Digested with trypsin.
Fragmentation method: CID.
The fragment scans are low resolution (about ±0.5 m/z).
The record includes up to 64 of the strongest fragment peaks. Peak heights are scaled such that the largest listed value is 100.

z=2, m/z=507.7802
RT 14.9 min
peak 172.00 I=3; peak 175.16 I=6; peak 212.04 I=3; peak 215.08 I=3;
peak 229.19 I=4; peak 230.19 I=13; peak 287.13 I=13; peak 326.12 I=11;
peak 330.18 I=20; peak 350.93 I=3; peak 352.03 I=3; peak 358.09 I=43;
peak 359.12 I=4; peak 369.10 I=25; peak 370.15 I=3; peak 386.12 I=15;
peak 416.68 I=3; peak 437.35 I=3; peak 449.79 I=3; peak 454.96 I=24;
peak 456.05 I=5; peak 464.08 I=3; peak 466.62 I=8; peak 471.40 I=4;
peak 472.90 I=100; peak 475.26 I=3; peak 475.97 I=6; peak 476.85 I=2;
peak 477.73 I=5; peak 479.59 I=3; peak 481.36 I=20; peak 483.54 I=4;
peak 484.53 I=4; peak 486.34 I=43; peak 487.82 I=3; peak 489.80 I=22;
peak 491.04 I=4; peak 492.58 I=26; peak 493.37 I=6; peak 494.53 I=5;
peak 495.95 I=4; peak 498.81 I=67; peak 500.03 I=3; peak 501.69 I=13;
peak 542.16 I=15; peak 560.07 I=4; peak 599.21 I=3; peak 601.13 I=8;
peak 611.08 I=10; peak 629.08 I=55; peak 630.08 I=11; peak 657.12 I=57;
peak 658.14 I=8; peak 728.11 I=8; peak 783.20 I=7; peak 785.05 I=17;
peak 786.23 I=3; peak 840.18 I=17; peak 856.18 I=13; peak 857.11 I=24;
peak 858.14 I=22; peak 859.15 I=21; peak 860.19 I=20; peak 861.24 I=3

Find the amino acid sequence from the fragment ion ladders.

The neutral mass of the precursor (m/z 507.7802, 2+) is 1013.546 Da.

y fragments, read from the C-terminus, starting with one water and one proton (19.018):
y? 386.12: +367.10 = a stretch that the mass alone does not identify
y? 472.90: +86.78 = S
y? 560.07: +87.17 = S
y? 657.12: +97.05 = P
y? 728.11: +70.99 = A
How far from the last y ion to MH+? 286.44 = G with the terminal +229.16

b series read N-terminus first; origin at a proton (1.007):
b1 287.13: +286.12 = G with the terminal +229.16
b2 358.09: +70.96 = A
b3 454.96: +96.87 = P
b4 542.16: +87.20 = S
b5 629.08: +86.92 = S
b7 783.20: +154.12 = tentatively G + P, order unknown
b8 840.18: +56.98 = G
From the end of the b ladder to the whole peptide (MH+, less water): 156.36 = R

So far the sequence reads [TMT6plex]-GAPSS<154.12>GR, with masses in place of the unread parts.

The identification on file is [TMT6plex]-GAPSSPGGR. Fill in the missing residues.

PG weighs 154.074, for the gap of 154.12.
Its calculated mass is 1013.546 Da, and the precursor gives 1013.546.

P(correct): 0.99
Explained peaks: 287.13 b1, 330.18 a2, 358.09 b2, 359.12 b2 M+1, 386.12 y4, 454.96 b3, 472.90 y5, 498.81 precursor-H2O++, 542.16 b4, 560.07 y6, 601.13 a5, 611.08 b5-H2O, 629.08 b5, 630.08 b5 M+1, 657.12 y7, 658.14 y7 M+1, 728.11 y8, 783.20 b7, 840.18 b8